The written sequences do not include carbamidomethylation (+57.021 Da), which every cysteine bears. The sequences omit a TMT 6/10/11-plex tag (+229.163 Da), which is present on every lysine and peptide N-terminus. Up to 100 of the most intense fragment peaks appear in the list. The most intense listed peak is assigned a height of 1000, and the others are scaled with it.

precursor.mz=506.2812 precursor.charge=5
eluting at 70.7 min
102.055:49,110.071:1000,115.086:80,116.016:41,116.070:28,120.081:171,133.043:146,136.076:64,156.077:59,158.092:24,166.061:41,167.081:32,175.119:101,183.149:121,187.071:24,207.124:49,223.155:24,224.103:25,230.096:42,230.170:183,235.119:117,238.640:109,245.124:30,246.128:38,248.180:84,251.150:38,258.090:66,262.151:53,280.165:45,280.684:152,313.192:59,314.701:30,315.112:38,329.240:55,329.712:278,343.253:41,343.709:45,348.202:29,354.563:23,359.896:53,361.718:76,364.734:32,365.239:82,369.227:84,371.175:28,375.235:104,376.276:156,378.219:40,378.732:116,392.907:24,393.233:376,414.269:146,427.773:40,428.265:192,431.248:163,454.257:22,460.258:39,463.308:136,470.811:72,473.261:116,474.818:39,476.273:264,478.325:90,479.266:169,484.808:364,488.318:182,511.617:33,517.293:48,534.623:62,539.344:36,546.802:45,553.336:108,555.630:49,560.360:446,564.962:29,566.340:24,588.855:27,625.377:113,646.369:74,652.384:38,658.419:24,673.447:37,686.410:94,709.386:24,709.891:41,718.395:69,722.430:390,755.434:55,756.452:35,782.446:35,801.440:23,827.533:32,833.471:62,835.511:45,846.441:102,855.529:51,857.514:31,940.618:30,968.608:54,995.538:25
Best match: RLEQVLHADSGPCLPHLLSR
Posterior probability: 98%
Modified residues: only the fixed ones; Explained intensity: 52%; Bonds covered: 17 of 19; Observed mass: 2526.370 Da
Peak identities: 110.071 (immonium H), 722.430 (y6), 484.808 (b6²⁺), 428.265 (b5²⁺), 230.170 (tag ion), 488.318 (y4), 479.266 (b11³⁺), 431.248 (b9³⁺), 133.043 (immonium C(cam)), 235.119 (internal PH), 378.732 (b4²⁺), 625.377 (y5), 553.336 (b7²⁺), 375.235 (y3), 175.119 (y1), 369.227 (b7³⁺), 361.718 (y6²⁺), 646.369 (b9²⁺), 718.395 (b11²⁺), 258.090 (internal PC), 313.192 (y5²⁺), 968.608 (b6), 262.151 (y2), 855.529 (b5), 102.055 (immonium E), 207.124 (internal PH-CO), 835.511 (y7), 546.802 (y9²⁺), 230.096 (internal PC-CO), 460.258 (b10³⁺), 251.150 (internal LH), 315.112 (internal GPC), 756.452 (b4), 511.617 (b12³⁺), 827.533 (a5), 314.701 (b3²⁺), 245.124 (y2-NH3), 940.618 (a6), 348.202 (internal LPH), 564.962 (b13³⁺), 371.175 (internal PCL), 588.855 (b8²⁺), 995.538 (y8), 392.907 (b8³⁺), 223.155 (internal LH-CO), 158.092 (y1-NH3), 709.386 (b11-H2O²⁺), 187.071 (internal AD)

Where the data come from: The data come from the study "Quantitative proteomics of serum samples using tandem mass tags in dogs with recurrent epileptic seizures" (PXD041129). The biological source of the sample is Canis lupus. Protease for the digest: trypsin. Spectra from Q Exactive.